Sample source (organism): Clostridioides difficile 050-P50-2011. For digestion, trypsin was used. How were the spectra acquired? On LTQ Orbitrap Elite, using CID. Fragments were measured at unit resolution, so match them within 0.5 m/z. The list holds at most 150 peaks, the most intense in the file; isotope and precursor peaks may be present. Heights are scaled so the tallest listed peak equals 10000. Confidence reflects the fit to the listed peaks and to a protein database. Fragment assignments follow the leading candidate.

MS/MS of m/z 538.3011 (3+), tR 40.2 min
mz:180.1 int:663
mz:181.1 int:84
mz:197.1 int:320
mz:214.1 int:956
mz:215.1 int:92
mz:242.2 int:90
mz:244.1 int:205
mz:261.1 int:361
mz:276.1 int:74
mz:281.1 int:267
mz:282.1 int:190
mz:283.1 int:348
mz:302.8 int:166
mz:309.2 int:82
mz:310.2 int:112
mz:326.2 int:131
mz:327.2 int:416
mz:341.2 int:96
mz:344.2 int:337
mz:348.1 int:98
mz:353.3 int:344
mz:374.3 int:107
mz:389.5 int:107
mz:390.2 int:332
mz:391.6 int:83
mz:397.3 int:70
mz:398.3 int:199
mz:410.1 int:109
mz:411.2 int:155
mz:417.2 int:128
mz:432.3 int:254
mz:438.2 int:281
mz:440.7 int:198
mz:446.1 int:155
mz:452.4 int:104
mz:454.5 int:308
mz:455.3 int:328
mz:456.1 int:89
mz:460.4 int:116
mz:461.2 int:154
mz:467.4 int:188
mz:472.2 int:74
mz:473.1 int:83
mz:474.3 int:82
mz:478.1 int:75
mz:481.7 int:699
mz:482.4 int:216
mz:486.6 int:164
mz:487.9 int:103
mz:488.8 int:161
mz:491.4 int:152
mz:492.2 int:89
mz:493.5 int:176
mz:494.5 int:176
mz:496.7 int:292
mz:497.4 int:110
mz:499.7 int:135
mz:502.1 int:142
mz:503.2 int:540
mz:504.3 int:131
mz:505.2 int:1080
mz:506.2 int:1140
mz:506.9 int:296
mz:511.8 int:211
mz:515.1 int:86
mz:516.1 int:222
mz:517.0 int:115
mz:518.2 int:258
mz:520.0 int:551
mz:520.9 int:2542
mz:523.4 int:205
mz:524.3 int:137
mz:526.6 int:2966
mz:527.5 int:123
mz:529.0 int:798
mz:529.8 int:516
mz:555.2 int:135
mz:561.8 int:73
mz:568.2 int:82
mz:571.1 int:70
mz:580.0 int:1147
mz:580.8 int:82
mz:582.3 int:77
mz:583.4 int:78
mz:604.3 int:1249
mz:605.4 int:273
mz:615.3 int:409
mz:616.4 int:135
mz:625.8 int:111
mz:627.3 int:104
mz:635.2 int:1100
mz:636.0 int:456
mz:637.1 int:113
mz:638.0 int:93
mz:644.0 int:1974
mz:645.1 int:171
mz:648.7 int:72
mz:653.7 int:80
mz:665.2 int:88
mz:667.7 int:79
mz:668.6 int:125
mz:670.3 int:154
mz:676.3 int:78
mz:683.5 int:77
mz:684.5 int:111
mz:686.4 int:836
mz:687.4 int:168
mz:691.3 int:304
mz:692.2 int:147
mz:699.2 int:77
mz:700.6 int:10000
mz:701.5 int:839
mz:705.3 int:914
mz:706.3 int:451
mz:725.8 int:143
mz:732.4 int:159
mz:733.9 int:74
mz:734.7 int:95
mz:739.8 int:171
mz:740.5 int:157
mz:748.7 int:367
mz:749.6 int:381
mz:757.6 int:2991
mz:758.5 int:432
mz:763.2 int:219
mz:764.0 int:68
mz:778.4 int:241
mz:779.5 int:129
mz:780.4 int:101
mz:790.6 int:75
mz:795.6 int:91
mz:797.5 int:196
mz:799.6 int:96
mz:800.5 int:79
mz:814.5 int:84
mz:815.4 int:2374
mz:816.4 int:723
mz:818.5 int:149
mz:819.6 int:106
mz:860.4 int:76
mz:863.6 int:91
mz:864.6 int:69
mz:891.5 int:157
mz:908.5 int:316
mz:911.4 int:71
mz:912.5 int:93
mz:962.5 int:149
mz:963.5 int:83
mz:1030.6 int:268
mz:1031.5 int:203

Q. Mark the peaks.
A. 503.2 y4; 604.3 y5; 705.3 y6; 1030.6 y9; 580.0 y10(2+); 644.0 y11(2+); 700.6 y12(2+); 757.6 y13(2+); 214.1 b2; 327.2 b3; 908.5 b8; 505.2 b9(2+); 197.1 b2-17; 438.2 b4-17; 635.2 y11-18(2+) or y11-17(2+); 504.3 y4+i; 605.4 y5+i; 706.3 y6+i; 1031.5 y9+i

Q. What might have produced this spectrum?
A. VNLQKPDITTEQVK
Match confidence: 0.99